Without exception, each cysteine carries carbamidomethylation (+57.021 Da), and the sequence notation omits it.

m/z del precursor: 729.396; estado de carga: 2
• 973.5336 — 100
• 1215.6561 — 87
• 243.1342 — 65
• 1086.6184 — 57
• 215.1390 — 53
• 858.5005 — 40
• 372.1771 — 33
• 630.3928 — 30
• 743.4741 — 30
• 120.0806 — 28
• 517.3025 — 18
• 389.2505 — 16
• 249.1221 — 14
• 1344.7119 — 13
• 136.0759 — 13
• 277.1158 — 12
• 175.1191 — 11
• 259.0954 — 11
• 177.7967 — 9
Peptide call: LEEIDDLLQLTR, 0.99
Mods: none
Explained intensity: 87%
Bonds covered: 10 of 11
From protein: MAG1 (MAG1, S8F4K6)
Protein positions: 274-285
Taxon: Toxoplasma gondii
Order not shown by the fragments: L10-T11
Annotated peaks: 175.12 (y1), 389.25 (y3), 517.30 (y4), 630.39 (y5), 743.47 (y6), 858.50 (y7), 973.53 (y8), 1086.62 (y9), 1215.66 (y10), 1344.71 (y11), 243.13 (b2), 372.18 (b3), 215.14 (a2)

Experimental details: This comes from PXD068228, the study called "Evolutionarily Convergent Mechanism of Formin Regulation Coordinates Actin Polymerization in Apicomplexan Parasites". Species sampled: Toxoplasma gondii ME49. Sample conditions: strain: ME49; extract: in-gel tryptic digest. Protease for the digest: trypsin. The peptides were measured on Orbitrap Eclipse.